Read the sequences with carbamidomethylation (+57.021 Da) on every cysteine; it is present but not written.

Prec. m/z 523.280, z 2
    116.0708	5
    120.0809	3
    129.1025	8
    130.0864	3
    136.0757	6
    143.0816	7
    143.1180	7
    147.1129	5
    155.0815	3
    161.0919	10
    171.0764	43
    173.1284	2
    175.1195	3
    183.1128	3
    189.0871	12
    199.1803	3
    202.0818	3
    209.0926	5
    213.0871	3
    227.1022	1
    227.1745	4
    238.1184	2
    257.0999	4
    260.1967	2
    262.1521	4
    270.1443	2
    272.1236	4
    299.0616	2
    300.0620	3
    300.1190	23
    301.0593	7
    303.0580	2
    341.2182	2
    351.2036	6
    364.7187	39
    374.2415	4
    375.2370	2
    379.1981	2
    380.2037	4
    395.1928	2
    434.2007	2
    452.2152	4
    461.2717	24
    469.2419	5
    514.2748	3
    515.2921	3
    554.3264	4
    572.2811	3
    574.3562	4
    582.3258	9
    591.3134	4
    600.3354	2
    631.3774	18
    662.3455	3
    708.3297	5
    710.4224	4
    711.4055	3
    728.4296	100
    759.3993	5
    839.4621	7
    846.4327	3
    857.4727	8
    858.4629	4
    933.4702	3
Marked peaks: 147.1129 y(1) | 260.1967 y(2) | 374.2415 y(3) | 461.2717 y(4) | 574.3562 y(5) | 631.3774 y(6) | 728.4296 y(7) | 364.7187 y(7)^2+ | 857.4727 y(8) | 189.0871 b(2) | 129.1025 y(1)-H2O | 130.0864 y(1)-NH3 | 710.4224 y(7)-H2O | 711.4055 y(7)-NH3 | 839.4621 y(8)-H2O | 171.0764 b(2)-H2O | 300.1190 b(3)-H2O | 161.0919 a(2) | 514.2748 precursor-H2O^2+ | 155.0815 int(PG) | 202.0818 int(SN) | 209.0926 int(EP-H2O) | 227.1022 int(EP) | 469.2419 int(PGISN) | 582.3258 int(PGISNI)
Sequence: STEPGISNIK, 99%
Modified residues: none
Backbone bonds with an ion: 8 of 9
Protein match: Cancer/testis antigen 55 (CT55, Q8WUE5)
Protein positions: 156-165
Species: Homo sapiens
Neutral mass: 1044.545 Da

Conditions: Organism of origin: Homo sapiens. Fragmentation was carried out by HCD.